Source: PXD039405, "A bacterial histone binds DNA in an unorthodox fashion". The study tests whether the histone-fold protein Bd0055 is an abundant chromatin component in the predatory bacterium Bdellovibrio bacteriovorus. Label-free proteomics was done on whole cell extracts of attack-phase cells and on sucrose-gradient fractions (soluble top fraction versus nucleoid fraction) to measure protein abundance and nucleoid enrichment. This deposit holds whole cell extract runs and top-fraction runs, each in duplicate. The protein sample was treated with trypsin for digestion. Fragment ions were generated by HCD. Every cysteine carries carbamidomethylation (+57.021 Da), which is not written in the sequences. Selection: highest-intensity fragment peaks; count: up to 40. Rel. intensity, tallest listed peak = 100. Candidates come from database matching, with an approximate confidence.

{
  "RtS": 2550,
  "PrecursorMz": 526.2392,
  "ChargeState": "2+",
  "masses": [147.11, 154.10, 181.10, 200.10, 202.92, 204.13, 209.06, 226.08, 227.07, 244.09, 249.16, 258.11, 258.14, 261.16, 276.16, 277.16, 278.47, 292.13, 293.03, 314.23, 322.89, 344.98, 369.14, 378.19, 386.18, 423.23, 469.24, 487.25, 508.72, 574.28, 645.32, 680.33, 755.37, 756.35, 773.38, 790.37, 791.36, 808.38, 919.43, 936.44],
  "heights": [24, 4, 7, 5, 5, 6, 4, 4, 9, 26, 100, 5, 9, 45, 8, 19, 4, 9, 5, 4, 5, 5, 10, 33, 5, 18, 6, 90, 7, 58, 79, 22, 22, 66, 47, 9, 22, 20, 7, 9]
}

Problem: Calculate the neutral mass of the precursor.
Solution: 1050.464 Da, obtained as 2 × (m/z − 1.00728).

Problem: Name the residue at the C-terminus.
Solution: It is lysine (K).

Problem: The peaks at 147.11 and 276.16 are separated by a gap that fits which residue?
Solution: The gap equals 129.05 and corresponds to glutamate (E), which has a residue mass of 129.04.

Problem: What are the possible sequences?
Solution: DQQEQFEK
How sure: firm

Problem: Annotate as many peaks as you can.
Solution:
147.11 → y(1)
226.08 → b(2)-H2O
227.07 → b(2)-NH3
244.09 → b(2)
258.14 → y(2)-H2O
276.16 → y(2)
423.23 → y(3)
680.33 → y(5)
790.37 → y(6)-H2O
808.38 → y(6)
936.44 → y(7)
Likely also present: LYQASPEGGK, charge 2, m/z 525.27; its peaks: y(2) 204.13, y(3) 261.16, b(2) 277.16, y(5) 487.25, y(6) 574.28, y(7) 645.32, y(8) 773.38